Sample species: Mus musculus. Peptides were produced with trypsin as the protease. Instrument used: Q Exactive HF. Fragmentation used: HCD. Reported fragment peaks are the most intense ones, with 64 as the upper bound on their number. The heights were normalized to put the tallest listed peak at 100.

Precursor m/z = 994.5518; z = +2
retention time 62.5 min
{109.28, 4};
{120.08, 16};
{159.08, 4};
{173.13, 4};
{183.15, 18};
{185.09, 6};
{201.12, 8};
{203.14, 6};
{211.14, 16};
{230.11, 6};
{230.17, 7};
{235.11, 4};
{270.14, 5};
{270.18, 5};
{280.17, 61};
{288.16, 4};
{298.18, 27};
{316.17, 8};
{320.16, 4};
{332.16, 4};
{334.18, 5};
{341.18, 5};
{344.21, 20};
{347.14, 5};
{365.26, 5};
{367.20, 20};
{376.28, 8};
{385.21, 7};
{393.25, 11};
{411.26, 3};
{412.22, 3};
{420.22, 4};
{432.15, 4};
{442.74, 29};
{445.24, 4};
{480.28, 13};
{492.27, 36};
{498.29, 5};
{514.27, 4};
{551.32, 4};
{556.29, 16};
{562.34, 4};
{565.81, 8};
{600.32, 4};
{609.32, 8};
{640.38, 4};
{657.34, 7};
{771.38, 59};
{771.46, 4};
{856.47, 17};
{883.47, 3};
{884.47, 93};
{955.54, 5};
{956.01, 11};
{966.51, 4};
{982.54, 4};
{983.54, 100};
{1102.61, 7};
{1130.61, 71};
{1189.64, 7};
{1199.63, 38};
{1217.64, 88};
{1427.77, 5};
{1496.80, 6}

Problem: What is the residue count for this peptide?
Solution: 17 residues in total.

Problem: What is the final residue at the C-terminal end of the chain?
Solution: Leucine or isoleucine, L/I.

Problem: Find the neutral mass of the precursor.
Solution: Neutral mass = 2 × (m/z − 1.00728) = 1987.089 Da.

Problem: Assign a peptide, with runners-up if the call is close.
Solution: (tmt)-NPDTNIVFSPLSISAAL
Probability: 0.99

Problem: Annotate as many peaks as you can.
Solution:
120.08 → imm. F
159.08 → int(SA)
173.13 → int(LS-CO)
183.15 → int(PL-CO)
185.09 → int(SP)
201.12 → int(LS)
203.14 → y2
211.14 → int(PL)
230.11 → int(SAA)
230.17 → whole tag
235.11 → int(FS)
270.14 → int(SIS-H2O)
280.17 → int(SPL-H2O)
288.16 → int(SIS)
298.18 → int(SPL)
316.17 → int(VFS-H2O)
332.16 → int(FSP)
334.18 → int(VFS)
344.21 → b1
385.21 → int(SPLS)
411.26 → int(PLSI)
445.24 → int(FSPL)
498.29 → int(PLSIS)
556.29 → b3
657.34 → b4
771.38 → b5
771.46 → y8
856.47 → a6
884.47 → b6
955.54 → a7
966.51 → b7-NH3
983.54 → b7
1102.61 → a8
1130.61 → b8
1189.64 → a9
1199.63 → b9-H2O
1217.64 → b9
1427.77 → b11
1496.80 → b12-H2O

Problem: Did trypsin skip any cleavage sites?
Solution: None present.

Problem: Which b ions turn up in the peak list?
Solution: b1, b3, b4, b5, b6, b7, b8, b9 and b11.